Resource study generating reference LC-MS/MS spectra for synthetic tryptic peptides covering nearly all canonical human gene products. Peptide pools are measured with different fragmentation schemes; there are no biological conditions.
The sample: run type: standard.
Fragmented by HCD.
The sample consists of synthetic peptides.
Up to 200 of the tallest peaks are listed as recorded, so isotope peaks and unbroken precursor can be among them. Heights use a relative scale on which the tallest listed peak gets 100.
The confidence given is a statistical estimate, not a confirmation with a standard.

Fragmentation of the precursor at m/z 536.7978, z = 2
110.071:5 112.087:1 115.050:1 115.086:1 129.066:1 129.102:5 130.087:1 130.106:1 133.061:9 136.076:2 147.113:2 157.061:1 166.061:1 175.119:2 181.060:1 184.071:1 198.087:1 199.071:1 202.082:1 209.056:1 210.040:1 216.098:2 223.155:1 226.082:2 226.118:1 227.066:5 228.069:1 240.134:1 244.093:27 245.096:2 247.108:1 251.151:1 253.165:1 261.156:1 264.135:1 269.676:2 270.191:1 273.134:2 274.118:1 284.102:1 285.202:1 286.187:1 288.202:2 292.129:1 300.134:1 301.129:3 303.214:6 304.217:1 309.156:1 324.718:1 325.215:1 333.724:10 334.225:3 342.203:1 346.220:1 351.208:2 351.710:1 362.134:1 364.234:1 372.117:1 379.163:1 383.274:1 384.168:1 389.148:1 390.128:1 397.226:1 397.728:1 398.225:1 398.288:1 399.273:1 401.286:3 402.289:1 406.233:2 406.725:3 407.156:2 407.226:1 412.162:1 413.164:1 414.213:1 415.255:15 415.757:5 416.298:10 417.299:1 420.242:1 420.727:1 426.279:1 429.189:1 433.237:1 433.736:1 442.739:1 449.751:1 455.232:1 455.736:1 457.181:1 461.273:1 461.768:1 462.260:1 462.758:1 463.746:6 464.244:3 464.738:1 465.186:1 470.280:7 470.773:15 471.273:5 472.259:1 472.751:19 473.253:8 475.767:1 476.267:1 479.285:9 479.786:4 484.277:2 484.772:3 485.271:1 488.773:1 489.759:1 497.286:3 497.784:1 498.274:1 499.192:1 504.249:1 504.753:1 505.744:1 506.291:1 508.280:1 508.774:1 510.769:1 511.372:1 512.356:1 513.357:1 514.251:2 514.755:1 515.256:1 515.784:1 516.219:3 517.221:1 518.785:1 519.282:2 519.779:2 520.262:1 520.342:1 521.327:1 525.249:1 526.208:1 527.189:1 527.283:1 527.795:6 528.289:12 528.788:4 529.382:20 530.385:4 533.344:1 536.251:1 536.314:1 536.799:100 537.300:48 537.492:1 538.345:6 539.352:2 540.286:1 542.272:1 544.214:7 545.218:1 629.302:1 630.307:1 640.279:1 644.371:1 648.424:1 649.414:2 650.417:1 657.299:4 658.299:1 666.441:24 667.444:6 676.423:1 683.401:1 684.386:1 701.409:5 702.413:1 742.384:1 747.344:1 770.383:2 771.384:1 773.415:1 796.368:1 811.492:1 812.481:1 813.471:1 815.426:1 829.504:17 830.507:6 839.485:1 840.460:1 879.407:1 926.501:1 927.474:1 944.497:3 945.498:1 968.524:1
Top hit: DQYHLIRK (confident)
Modified residues: none
Elemental formula: C48H77N15O13
Order not fixed by the main ion series: none
Interpreted peaks:
* 536.799 = precursor++
* 537.300 = precursor++ isotope
* 244.093 = b2
* 666.441 = y5
* 529.382 = y4
* 829.504 = y6
* 470.773 = y7-NH3++
* 415.255 = y6++
* 528.289 = precursor-NH3++
* 333.724 = y5++
* 416.298 = y3
* 479.285 = y7++
* 544.214 = b4
* 667.444 = y5 isotope
* 303.214 = y2
* 527.795 = precursor-H2O++
* 463.746 = b7++
* 830.507 = y6 isotope
* 227.066 = b2-NH3
* 415.757 = y6++ isotope
* 110.071 = H immonium
* 129.102 = y1-H2O
* 471.273 = y7-NH3++ isotope
* 657.299 = b5
* 528.788 = precursor-NH3++ isotope
* 530.385 = y4 isotope
* 479.786 = y7++ isotope
* 464.244 = b7++ isotope
* 516.219 = a4
* 334.225 = y5++ isotope
* 301.129 = internal YH
* 407.156 = b3
* 226.082 = b2-H2O
* 147.113 = y1
* 136.076 = Y immonium
* 770.383 = b6
* 216.098 = a2
* 245.096 = b2 isotope
* 273.134 = internal YH-CO
* 649.414 = y5-NH3
* 455.232 = b7-NH3++
* 417.299 = y3 isotope
* 629.302 = a5
* 545.218 = b4 isotope
* 812.481 = y6-NH3
* 512.356 = y4-NH3
* 658.299 = b5 isotope
* 251.151 = internal HL
* 130.087 = y1-NH3
* 414.213 = internal YHL
* 264.135 = internal QY-CO
* 511.372 = y4-H2O
* 383.274 = internal LIR
* 517.221 = a4 isotope
* 389.148 = b3-H2O
* 429.189 = internal QYH
* 286.187 = y2-NH3
* 399.273 = y3-NH3
* 292.129 = internal QY
* 527.189 = b4-NH3
* 455.736 = b7-NH3++ isotope
* 304.217 = y2 isotope
* 771.384 = b6 isotope
* 398.288 = y3-H2O
* 228.069 = b2-NH3 isotope
* 364.234 = internal HLI
* 223.155 = internal HL-CO
* 325.215 = y5-NH3++
* 285.202 = y2-H2O
* 650.417 = y5-NH3 isotope
* 270.191 = internal IR
* 390.128 = b3-NH3
* 742.384 = a6
* 630.307 = a5 isotope
* 542.272 = internal QYHL
* 112.087 = R-NH3 immonium
* 130.106 = y1-H2O isotope
* 513.357 = y4-NH3 isotope
* 526.208 = b4-H2O
* 379.163 = a3